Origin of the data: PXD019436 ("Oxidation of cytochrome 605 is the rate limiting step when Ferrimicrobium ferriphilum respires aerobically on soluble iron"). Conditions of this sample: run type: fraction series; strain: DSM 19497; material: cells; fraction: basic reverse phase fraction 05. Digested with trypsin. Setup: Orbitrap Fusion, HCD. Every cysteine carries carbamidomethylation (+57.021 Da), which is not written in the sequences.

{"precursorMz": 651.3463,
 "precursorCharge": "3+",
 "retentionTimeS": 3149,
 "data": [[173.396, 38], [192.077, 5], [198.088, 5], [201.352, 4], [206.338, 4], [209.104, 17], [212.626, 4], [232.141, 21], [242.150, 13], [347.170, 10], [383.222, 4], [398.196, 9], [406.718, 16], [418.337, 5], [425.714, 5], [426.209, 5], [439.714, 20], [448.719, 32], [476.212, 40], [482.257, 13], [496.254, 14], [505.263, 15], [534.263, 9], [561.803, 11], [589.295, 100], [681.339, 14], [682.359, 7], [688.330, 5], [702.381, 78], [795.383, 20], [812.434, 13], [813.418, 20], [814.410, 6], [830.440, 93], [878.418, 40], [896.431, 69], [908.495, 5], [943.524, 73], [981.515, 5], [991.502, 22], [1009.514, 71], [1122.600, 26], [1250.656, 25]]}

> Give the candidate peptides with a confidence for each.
{"AHPDIFNTLLQILEDGR": "almost certain, 99%"}

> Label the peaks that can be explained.
y2 (232.141); y3 (347.170); y4 (476.212); y5 (589.295); y6 (702.381); y7 (830.440); y8 (943.524); b2 (209.104); b5 (534.263); b6 (681.339); b7 (795.383); b7++ (398.196); b8 (896.431); b8++ (448.719); b9 (1009.514); b9++ (505.263); b10 (1122.600); b10++ (561.803); b11 (1250.656); y7-H2O (812.434); y7-NH3 (813.418); y7-H2O++ (406.718); b8-H2O (878.418); b8-H2O++ (439.714); b9-H2O (991.502); b9-H2O++ (496.254); a9 (981.515); int. LQ (242.150); int. PDIFNT (688.330)

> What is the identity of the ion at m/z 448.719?
The m/z 448.719 peak is b8++, meaning the first 8 residues (AHPDIFNT), charge 2+.

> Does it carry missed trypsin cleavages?
Count: 0.

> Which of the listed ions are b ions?
b2, b5, b6, b7, b8, b9, b10 and b11.